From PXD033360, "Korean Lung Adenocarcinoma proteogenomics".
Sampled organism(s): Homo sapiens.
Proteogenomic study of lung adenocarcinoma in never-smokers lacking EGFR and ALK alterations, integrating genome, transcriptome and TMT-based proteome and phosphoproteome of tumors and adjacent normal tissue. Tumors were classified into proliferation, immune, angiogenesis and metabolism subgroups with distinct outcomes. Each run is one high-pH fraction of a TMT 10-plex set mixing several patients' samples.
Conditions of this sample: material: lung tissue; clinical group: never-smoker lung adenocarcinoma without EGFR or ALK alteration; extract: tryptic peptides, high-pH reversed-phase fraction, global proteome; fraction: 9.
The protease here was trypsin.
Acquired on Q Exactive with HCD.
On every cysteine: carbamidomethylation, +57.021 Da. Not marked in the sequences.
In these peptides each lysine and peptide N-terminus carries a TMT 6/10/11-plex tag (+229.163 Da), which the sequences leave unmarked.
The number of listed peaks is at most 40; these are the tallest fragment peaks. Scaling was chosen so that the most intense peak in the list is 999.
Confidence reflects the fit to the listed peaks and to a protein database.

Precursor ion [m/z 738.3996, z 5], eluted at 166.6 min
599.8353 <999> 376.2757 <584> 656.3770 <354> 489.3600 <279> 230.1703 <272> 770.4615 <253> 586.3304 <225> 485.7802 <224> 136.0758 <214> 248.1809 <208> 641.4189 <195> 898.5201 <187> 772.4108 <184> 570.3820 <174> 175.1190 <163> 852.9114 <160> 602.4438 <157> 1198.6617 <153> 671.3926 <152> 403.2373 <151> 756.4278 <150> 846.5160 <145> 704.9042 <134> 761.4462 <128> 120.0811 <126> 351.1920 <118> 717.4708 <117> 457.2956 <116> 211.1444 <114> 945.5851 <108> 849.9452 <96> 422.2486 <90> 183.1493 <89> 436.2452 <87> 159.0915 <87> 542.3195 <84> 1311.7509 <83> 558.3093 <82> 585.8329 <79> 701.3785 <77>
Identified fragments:
| m/z | ion |
|---|---|
| 120.0811 | imm(F) |
| 136.0758 | imm(Y) |
| 183.1493 | LP-28 internal |
| 211.1444 | LP internal |
| 230.1703 | cleaved tag |
| 351.1920 | b4^2 |
| 376.2757 | y1 |
| 436.2452 | b6^2 |
| 485.7802 | b7^2 |
| 489.3600 | y2 |
| 542.3195 | b8^2 |
| 599.8353 | b9^2 |
| 602.4438 | y3 |
| 656.3770 | b10^2 |
| 701.3785 | b4 |
| 704.9042 | b11^2 |
| 717.4708 | y4 |
| 761.4462 | b12^2 |
| 846.5160 | y5 |
| 849.9452 | y12^2 |
| 945.5851 | y6 |
| 1198.6617 | b9 |
| 1311.7509 | b10 |
Best candidate: RAEDGIVLDLPLYPAHPQDFHEVEDLIK
Probability: 99%
Modified residues: only the fixed ones; Chemical formula: C163[13C]8H265N39[15N]2O49; Precursor error: -2.6 ppm; Share of listed intensity explained: 64%; Organism: Homo sapiens; Measured neutral mass: 3686.962 Da; Residues whose order the peaks leave open: R1-D4, G5-I6, Y13-H16, P17-E22